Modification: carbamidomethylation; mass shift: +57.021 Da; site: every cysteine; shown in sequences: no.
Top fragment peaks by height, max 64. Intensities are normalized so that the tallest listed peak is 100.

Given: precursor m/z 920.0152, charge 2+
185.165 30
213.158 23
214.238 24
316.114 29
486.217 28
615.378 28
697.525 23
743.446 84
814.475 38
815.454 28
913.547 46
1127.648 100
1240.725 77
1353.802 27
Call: AGEEVLLDVVAGAIQAGVK, fairly confident, 90%
Formula: C81H139N21O27
Error: +0.5 ppm
Backbone bonds with an ion: 7 of 18
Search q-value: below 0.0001
Residues the ladder does not order: A1-V5, D8-V9, G12-A13, I14-K19
What each peak is: 1127.648 is y12; 743.446 is y8; 1240.725 is y13; 913.547 is y10; 814.475 is y9; 185.165 is VL-CO internal; 316.114 is GEE internal; 486.217 is b5; 615.378 is y6; 1353.802 is y14; 213.158 is VL internal

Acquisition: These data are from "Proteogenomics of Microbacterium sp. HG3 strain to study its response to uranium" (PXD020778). The material is from Microbacterium sp. Enzymatic digestion was performed using trypsin. Mass spectrometer used: Q Exactive HF.